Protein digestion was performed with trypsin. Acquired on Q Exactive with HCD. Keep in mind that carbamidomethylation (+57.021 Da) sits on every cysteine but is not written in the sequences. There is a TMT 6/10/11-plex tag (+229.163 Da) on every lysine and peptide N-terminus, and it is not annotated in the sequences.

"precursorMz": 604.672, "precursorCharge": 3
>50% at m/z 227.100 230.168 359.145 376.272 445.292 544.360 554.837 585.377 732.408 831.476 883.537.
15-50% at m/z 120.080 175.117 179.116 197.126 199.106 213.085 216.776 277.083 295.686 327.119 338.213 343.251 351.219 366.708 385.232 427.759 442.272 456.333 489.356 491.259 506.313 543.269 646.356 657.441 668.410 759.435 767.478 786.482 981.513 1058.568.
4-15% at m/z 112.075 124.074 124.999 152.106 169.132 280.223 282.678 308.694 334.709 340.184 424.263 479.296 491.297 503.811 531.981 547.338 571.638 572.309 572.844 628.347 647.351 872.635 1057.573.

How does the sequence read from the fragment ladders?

The 3+ precursor at m/z 604.672 corresponds to a neutral mass of 1810.994 Da.

In the y series, reading runs from the C-terminus and begins at water plus a proton (19.018):
y1 376.272: +357.254 = K(+229.16)
y2 543.269: +166.997 = S(+79.97)
y 981.513: +438.244 = residues left unassigned
MH+ - last y ion: 830.49 = residues left unassigned

In the b series, reading runs from the N-terminus and begins at a proton (1.007):
b1 343.251: +342.244 = L/I with the terminal +229.16
b2 456.333: +113.082 = L/I
b3 585.377: +129.044 = E
b4 732.408: +147.031 = M(+15.99)
b5 831.476: +99.068 = V
b7 1057.573: +226.097 = perhaps E + P (order unknown)

Between the cleavages of b 1057.573 and y 543.269, by the precursor mass: 212.17 = perhaps L/I + V (order unknown)

These singly charged ions give only part of the sequence: LLEM(+15.99)V[gap 226.097][gap 212.17]S(+79.97)K. L stands for leucine or isoleucine, which have the same mass.

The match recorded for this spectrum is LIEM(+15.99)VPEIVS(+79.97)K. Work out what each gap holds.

226.097 = PE (calculated 226.095)
212.17 = IV (calculated 212.152)
Whole peptide: calculated 1810.992 Da, measured 1810.994.

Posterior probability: 0.99
Annotated peaks:
y1 376.272
b4 732.408
y3-H3PO4 544.360
b5 831.476
internal PE 227.100
y6-H3PO4 883.537
intact tag 230.168
y2-H3PO4 445.292
b3 585.377
b2 456.333
y4-H3PO4 657.441
y6-H3PO4++ 442.272
b4-CH4SO 668.410
y2 543.269
internal PE-CO 199.106
y5-H3PO4 786.482
y6++ 491.259
internal EM(+15.99) 277.083
b5-CH4SO 767.478
internal VP 197.126
y6 981.513
b1 343.251
b7 13C 1058.568
b7 1057.573
internal PEI 340.184
internal VP-CO 169.132